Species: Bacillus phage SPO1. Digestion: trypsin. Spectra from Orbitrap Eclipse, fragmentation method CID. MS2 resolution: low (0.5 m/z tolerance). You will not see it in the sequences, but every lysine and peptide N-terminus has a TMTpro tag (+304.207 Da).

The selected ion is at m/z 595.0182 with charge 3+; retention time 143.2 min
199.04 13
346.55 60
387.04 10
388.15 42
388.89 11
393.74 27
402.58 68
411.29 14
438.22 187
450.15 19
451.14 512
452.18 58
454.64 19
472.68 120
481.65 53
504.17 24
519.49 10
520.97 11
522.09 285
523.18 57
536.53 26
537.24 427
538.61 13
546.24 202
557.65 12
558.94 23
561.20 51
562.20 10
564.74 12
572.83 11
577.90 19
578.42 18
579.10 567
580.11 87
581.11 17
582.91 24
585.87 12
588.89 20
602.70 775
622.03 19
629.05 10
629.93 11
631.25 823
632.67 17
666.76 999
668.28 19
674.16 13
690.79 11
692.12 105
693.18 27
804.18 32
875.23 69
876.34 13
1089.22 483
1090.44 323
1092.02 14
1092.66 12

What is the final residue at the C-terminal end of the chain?
Lysine, written K.

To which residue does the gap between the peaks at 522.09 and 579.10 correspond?
Subtraction gives 57.01, which matches the residue mass of glycine (G) (57.02).

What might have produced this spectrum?
VADTLASEIGAK
Match probability: 0.99

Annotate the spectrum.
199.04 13 ?
346.55 60 y4++
387.04 10 ?
388.15 42 ?
388.89 11 ?
393.74 27 ?
402.58 68 ?
411.29 14 ?
438.22 187 b6++
450.15 19 ?
451.14 512 y1
452.18 58 y1 iso1
454.64 19 ?
472.68 120 b7-H2O++
481.65 53 ?
504.17 24 y2-H2O
519.49 10 ?
520.97 11 ?
522.09 285 y2
523.18 57 y2 iso1
536.53 26 ?
537.24 427 b8-H2O++
538.61 13 ?
546.24 202 b8++
557.65 12 ?
558.94 23 ?
561.20 51 y3-H2O
562.20 10 ?
564.74 12 ?
572.83 11 ?
577.90 19 ?
578.42 18 ?
579.10 567 y3
580.11 87 y3 iso1
581.11 17 ?
582.91 24 ?
585.87 12 ?
588.89 20 ?
602.70 775 b9++
622.03 19 ?
629.05 10 ?
629.93 11 ?
631.25 823 b10++
632.67 17 ?
666.76 999 b11++
668.28 19 ?
674.16 13 ?
690.79 11 ?
692.12 105 y4
693.18 27 y4 iso1
804.18 32 ?
875.23 69 b6
876.34 13 b6 iso1
1089.22 483 ?
1090.44 323 ?
1092.02 14 ?
1092.66 12 ?

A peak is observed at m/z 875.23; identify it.
Ion: b6. m/z: 875.23. Corresponds to the first 6 residues (VADTLA), charge 1+.

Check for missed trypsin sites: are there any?
There are none.

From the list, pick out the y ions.
y1, y2, y3 and y4.

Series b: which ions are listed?
b6, b8, b9, b10 and b11.